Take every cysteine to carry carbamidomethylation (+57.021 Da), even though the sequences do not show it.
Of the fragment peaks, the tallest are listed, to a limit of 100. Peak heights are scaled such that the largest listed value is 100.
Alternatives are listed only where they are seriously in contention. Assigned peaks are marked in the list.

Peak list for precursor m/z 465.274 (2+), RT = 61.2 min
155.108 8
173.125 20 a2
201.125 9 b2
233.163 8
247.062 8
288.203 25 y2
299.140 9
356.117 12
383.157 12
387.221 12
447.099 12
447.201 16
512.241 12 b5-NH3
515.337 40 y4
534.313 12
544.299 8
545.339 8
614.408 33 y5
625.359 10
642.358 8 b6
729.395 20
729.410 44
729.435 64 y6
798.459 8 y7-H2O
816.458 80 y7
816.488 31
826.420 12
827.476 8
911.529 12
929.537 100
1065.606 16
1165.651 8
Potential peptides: {"LSDVNILR": "99%"}
PTMs: none | Share of listed intensity explained: 44% | Source protein: Leucine-rich repeat-containing protein 23 (D915_007453, A0A4E0R1F5) | Location: 90-97 | Neutral mass: 928.533 Da | Order not shown by the fragments: N5-I6, L7-R8

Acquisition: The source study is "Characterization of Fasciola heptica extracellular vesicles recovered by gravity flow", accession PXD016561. Species sampled: Fasciola hepatica. Conditions of this sample: material: extracellular vesicles from excretory-secretory products; time: adult stage, 5 h culture; extract: gravity flow dialysis isolation. Enzymatic digestion was performed using trypsin.